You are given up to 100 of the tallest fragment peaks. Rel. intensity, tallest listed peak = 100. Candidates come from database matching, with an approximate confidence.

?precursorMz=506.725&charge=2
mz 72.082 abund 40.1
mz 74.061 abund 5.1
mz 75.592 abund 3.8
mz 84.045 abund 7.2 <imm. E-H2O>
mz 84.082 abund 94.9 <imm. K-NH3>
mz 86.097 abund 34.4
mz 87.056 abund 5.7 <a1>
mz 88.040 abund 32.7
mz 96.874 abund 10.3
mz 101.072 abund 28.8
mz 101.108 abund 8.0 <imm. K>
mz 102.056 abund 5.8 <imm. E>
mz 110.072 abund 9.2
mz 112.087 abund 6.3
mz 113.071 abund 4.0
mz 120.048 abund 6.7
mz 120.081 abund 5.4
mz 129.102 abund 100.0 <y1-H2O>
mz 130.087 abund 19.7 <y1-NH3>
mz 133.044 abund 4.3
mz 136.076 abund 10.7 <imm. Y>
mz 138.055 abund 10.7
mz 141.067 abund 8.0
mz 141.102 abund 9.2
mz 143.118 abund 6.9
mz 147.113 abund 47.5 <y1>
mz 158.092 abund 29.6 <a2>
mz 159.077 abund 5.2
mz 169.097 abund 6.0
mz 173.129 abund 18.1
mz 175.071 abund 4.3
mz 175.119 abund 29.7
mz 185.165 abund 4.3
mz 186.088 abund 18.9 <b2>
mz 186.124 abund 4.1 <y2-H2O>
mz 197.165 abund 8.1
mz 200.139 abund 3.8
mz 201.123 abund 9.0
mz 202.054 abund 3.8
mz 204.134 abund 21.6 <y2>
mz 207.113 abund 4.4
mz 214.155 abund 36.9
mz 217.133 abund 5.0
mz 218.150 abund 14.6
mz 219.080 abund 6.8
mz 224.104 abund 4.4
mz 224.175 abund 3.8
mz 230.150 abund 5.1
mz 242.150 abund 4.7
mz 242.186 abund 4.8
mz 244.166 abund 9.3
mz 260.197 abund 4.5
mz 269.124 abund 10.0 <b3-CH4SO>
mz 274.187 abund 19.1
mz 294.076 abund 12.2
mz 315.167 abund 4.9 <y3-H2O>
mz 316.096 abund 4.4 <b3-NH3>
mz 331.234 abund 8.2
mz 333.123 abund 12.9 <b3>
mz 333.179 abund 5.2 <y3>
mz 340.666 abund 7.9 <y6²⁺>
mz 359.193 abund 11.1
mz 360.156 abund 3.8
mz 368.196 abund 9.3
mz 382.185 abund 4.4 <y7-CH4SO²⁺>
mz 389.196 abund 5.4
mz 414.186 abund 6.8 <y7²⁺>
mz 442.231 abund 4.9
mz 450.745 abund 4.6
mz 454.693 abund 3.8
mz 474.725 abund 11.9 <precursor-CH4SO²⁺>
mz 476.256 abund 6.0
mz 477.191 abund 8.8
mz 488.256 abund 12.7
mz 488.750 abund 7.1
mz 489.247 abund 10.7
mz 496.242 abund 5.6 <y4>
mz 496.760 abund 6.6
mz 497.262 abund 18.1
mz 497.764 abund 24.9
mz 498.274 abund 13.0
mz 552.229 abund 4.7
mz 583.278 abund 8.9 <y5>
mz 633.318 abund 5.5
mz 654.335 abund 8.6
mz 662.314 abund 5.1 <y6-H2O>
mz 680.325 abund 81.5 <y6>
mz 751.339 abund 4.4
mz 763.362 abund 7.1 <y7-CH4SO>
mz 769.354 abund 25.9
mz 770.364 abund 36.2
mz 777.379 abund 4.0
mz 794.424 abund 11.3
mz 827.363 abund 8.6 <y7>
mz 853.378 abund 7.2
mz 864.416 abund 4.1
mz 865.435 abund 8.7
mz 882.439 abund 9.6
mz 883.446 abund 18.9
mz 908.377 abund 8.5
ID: NAM[+15.9949]PSYEGK (99%)
Mods: oxidation on M3
Calculated mass: 1011.4331 Da
Cleavages seen: 7 of 8
Neutral mass: 1011.435 Da
Residues the ladder does not order: N1-A2

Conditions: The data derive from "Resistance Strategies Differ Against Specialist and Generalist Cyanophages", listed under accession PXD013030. Sample details: organism: Synechococcus; treatment: cyanophage infection. Proteins were digested with trypsin. Peptides were fragmented with HCD and the spectra were recorded on Q Exactive.